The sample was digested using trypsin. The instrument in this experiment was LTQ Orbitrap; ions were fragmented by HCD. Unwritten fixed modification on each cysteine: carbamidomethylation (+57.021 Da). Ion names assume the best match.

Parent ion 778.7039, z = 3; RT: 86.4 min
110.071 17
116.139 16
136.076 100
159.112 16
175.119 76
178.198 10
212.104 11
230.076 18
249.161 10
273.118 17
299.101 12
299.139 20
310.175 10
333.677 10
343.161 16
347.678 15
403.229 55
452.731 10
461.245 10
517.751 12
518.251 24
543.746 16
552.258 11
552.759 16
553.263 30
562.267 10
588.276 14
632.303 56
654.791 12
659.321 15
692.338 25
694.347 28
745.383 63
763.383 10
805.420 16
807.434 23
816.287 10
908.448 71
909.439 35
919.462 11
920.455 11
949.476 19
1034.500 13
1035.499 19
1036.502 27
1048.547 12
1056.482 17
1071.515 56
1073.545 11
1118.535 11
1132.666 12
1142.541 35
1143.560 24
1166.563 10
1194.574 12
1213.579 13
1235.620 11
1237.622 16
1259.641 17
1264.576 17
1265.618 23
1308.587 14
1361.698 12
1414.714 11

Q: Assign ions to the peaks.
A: 175.119 y1+, 403.229 y3+, 518.251 y4+, 632.303 y5+, 745.383 y6+, 908.448 y7+, 1071.515 y8+, 1142.541 y9+, 1213.579 y10+, 692.338 b5+, 805.420 b6+, 919.462 b7+, 1034.500 b8+, 517.751 b8++, 273.118 y2-NH3+, 552.258 b9-H2O++, 552.759 b9-NH3++, 588.276 b10-NH3++, 230.076 internal ND, 343.161 internal LND, 136.076 imm Y

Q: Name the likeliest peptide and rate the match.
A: (me2)-SREYQLNDSAAYYLNDLDR
Estimated confidence: 0.90

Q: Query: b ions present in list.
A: b5, b6, b7 and b8.

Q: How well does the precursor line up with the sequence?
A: The deviation from the calculated m/z of 778.7047 is -1.1 ppm.

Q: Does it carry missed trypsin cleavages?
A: 1, namely after R2.